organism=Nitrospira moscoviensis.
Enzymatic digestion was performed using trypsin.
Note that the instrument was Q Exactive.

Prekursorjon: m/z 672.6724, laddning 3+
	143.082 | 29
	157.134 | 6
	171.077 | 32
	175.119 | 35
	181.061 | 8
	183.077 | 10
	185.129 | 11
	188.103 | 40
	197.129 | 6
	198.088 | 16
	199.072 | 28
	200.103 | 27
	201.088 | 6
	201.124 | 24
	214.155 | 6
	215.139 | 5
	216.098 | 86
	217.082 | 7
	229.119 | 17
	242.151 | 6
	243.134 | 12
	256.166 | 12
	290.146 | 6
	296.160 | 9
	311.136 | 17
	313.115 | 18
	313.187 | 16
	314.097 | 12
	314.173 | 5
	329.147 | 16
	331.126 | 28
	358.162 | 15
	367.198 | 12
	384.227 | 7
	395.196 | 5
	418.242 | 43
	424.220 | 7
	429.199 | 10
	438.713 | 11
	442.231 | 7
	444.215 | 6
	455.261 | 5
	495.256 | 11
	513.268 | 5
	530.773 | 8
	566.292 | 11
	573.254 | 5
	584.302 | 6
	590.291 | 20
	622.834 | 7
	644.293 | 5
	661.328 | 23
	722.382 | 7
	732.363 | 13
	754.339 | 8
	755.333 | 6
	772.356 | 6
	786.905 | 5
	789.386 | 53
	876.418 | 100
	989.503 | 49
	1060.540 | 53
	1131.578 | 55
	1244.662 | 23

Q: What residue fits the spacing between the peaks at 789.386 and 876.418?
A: Gap 87.032: serine (S), residue mass 87.032.

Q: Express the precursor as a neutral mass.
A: Subtract 1.00728 from the m/z and multiply the result by 3: 2014.995 Da.

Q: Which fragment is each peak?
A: 143.082: internal AA, 157.134: internal LA-CO, 175.119: y1, 183.077: internal EA-H2O, 185.129: internal LA, 188.103: a2, 198.088: b2-H2O, 199.072: b2-NH3, 200.103: internal AQ, 201.088: internal EA, 201.124: internal LS, 214.155: internal QL-CO, 215.139: internal LE-CO, 216.098: b2, 217.082: internal TD, 229.119: internal DL, 242.151: internal QL, 243.134: internal LE, 256.166: internal LAA, 290.146: y2, 296.160: internal LEA-H2O, 311.136: internal EAQ-H2O, 313.115: b3-H2O, 313.187: internal AQL, 314.097: b3-NH3, 314.173: internal LEA, 329.147: internal EAQ, 331.126: b3, 358.162: internal DLE, 384.227: internal AQLA, 395.196: y8^2, 418.242: y3, 429.199: internal DLEA, 438.713: y9^2, 442.231: internal LEAQ, 444.215: b4, 495.256: y10^2, 530.773: y11^2, 566.292: y12^2, 573.254: b5, 590.291: y5, 622.834: y13^2, 644.293: b6, 661.328: y6, 722.382: y15^2, 732.363: y7, 754.339: b7-H2O, 772.356: b7, 786.905: y16^2, 789.386: y8, 876.418: y9, 989.503: y10, 1060.540: y11, 1131.578: y12, 1244.662: y13

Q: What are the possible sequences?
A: NTDLEAQLAALSGAAGDKDR 99%

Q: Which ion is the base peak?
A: m/z 876.418 is labelled y9, which refers to the last 9 residues (SGAAGDKDR), charge 1+.